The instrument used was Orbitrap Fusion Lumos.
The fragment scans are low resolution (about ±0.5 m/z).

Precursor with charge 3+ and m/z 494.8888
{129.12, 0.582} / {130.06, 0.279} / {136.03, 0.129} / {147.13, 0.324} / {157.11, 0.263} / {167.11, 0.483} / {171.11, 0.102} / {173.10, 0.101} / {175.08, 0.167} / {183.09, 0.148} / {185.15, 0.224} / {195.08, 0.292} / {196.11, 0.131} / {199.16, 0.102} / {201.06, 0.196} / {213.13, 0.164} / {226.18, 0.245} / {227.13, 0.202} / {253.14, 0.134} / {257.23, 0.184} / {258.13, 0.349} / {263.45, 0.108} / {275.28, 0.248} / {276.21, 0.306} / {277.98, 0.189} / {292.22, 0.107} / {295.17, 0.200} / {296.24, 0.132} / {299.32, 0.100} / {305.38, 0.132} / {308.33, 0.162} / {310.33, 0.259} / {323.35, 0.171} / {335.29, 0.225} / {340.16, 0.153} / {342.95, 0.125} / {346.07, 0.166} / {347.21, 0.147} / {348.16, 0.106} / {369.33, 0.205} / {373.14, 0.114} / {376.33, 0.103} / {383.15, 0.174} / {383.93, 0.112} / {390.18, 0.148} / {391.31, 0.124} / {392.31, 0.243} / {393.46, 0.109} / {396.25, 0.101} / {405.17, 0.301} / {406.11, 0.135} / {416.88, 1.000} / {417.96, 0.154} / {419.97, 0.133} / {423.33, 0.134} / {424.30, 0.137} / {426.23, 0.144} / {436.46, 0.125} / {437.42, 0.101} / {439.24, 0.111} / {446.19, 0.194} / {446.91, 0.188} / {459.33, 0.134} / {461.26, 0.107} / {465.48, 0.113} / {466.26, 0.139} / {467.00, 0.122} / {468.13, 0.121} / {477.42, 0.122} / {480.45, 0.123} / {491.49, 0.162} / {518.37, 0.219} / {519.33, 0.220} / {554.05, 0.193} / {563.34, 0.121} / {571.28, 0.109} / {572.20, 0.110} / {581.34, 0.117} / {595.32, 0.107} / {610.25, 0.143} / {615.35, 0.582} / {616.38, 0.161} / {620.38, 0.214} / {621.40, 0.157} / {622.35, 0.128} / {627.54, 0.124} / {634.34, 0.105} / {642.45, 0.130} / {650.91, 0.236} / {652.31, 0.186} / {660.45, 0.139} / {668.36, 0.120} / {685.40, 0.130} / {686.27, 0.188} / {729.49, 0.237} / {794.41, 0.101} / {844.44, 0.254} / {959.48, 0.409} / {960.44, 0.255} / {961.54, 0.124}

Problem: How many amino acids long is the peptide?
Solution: 12 residues in total.

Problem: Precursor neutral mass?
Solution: By the relation M = (m/z − 1.00728) × 3, M is 1481.645 Da.

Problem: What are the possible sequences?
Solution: {"MS[Phospho]PKPELTEDQK": "confident"}

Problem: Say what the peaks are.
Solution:
y_1-H2O	129.12
y_1	147.13
y_2-H2O	257.23
y_2	275.28
y_3	390.18
b_3	396.25
y_8++	480.45
y_4	519.33
y_5	620.38
y_8	959.48
y_8 isotope	960.44

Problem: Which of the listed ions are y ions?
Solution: y1, y2, y3, y4, y5 and y8.

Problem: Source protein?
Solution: Centrin-2 (Cetn2, Q9R1K9), residues 19 to 30.

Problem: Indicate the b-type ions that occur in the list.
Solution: b3.

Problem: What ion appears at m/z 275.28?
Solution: Ion y_2 is the peak at m/z 275.28: the last 2 residues (QK), charge 1+.